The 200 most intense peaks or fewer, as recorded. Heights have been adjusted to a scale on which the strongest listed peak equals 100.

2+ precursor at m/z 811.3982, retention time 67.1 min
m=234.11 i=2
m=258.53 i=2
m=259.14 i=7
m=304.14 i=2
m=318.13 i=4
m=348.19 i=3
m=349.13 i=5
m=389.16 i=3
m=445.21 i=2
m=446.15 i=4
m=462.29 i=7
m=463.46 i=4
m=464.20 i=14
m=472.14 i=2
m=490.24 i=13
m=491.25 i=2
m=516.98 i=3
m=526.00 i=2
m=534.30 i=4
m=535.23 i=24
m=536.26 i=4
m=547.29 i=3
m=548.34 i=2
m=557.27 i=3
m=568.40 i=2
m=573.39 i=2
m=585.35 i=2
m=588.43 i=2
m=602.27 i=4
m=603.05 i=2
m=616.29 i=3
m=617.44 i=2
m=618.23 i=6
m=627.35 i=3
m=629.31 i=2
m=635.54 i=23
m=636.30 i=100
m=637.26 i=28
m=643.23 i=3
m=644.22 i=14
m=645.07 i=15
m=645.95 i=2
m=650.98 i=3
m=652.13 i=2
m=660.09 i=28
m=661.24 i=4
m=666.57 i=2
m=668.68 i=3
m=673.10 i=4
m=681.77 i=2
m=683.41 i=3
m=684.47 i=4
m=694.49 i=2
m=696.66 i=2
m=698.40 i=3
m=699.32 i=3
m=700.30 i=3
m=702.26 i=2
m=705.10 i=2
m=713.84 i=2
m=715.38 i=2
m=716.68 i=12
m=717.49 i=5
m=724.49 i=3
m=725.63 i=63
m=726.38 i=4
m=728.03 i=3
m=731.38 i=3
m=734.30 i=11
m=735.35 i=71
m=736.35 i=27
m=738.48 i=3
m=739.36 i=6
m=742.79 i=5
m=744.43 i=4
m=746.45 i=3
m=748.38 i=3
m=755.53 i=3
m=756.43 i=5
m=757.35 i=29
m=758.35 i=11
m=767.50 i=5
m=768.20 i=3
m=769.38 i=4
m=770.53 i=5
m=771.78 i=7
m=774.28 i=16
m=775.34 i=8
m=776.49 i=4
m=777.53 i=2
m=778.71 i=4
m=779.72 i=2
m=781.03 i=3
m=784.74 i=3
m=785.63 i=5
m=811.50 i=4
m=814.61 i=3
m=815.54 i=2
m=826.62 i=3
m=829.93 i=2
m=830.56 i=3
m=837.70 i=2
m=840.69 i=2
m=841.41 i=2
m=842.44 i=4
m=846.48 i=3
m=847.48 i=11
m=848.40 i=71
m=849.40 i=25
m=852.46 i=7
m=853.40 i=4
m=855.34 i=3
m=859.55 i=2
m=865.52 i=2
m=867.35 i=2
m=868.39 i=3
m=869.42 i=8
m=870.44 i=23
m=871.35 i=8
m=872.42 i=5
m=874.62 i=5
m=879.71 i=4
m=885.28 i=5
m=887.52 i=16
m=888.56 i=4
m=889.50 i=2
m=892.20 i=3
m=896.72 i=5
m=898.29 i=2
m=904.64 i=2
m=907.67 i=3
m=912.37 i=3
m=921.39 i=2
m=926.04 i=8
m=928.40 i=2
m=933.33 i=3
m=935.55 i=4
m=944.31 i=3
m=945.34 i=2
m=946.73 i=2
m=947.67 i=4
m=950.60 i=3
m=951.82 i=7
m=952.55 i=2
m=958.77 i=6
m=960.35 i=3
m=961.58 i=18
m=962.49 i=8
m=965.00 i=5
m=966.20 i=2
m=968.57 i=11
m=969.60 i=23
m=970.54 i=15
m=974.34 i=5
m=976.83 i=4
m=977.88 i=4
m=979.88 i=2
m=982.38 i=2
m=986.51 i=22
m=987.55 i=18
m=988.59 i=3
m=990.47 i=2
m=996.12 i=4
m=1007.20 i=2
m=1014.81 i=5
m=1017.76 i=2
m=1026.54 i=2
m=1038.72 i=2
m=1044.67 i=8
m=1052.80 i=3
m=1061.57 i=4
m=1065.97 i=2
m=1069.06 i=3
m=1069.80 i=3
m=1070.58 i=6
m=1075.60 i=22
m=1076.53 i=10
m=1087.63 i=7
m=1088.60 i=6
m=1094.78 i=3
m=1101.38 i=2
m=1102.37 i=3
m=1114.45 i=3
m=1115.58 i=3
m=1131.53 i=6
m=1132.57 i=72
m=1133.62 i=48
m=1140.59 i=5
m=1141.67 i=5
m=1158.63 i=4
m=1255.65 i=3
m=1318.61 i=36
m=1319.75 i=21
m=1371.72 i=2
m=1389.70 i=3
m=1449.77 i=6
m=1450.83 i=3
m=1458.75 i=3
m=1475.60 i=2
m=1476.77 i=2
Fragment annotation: y2 (234.11), y3 (349.13), y4 (464.20), y5 (535.23), y6 (636.30), y7 (735.35), y8 (848.40), y9 (961.58), y10 (1075.60), y11 (1132.57), y12 (1318.61), y12(2+) (660.09), y13 (1449.77), y13(2+) (725.63), b3 (304.14), b4 (490.24), b5 (547.29), b7 (774.28), b8 (887.52), b9 (986.51), b10 (1087.63), b11 (1158.63), b14 (1475.60), y4-H2O (446.15), y6-H2O (618.23), b6-H2O (643.23), b6-NH3 (644.22), b7-NH3 (757.35), b8-H2O (869.42), b8-NH3 (870.44), b9-H2O (968.57), b10-NH3 (1070.58), b11-H2O (1140.59), b12-H2O (1255.65), b4+i (491.25), y5+i (536.26), y6+i (637.26), y7+i (736.35), b7-NH3+i (758.35), b7+i (775.34), y8+i (849.40), b8-NH3+i (871.35), b8+i (888.56), y9+i (962.49), b9+i (987.55), y10+i (1076.53), y11+i (1133.62), y12+i (1319.75), y13+i (1450.83), b14+i (1476.77)
Ranking:
1) TAMWGNLLVTADN(+0.98)SK (confidence 0.95)
Modifications: deamidation on N13 | Precursor error: +0.1 ppm | Matched intensity: 62% | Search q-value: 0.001 | Observed mass: 1620.782 Da

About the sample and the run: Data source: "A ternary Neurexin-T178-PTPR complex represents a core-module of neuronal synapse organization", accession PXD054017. Species listed for the study: Mus musculus and Rattus norvegicus. Experimental condition: material: brain membrane fraction; treatment: affinity purification with anti-TAFA2; method: Orbitrap Elite, CID top10. Peptides were produced with trypsin as the protease. Fragmentation was carried out by CID. MS2 resolution: low (0.5 m/z tolerance).